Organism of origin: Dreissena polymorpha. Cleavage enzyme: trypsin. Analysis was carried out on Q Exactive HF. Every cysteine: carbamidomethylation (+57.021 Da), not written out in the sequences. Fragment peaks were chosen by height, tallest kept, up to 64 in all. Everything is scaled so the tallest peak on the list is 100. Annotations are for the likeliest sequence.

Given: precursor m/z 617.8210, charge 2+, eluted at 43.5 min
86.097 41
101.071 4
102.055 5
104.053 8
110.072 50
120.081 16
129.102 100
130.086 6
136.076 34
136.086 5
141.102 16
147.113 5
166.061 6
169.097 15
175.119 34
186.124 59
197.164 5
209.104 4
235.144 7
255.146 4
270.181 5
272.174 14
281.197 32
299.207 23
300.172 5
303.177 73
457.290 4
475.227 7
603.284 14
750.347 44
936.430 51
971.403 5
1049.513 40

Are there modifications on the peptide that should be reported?
No, nothing to report.

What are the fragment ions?
* 86.097 = immonium L/I
* 101.071 = immonium Q
* 120.081 = immonium F
* 169.097 = b2-17
* 175.119 = y1
* 186.124 = b2
* 272.174 = internal-LW-28
* 281.197 = b3-18
* 299.207 = b3
* 300.172 = internal-LW
* 303.177 = y2
* 475.227 = y4
* 603.284 = y5
* 750.347 = y6
* 936.430 = y7
* 1049.513 = y8

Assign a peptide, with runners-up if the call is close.
1. GKLWFQGDQR	confident

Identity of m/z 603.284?
The peak at m/z 603.284 is y5: the last 5 residues (QGDQR), charge 1+.

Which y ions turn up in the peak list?
y1, y2, y4, y5, y6, y7 and y8.

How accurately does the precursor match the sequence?
The calculated m/z equals 617.8200; accordingly, the error equals +1.6 ppm.

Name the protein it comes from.
Metalloendopeptidase (DPMN_149958, A0A9D4FCS7), residues 547 to 556 (other genes whose proteins hold it: 2).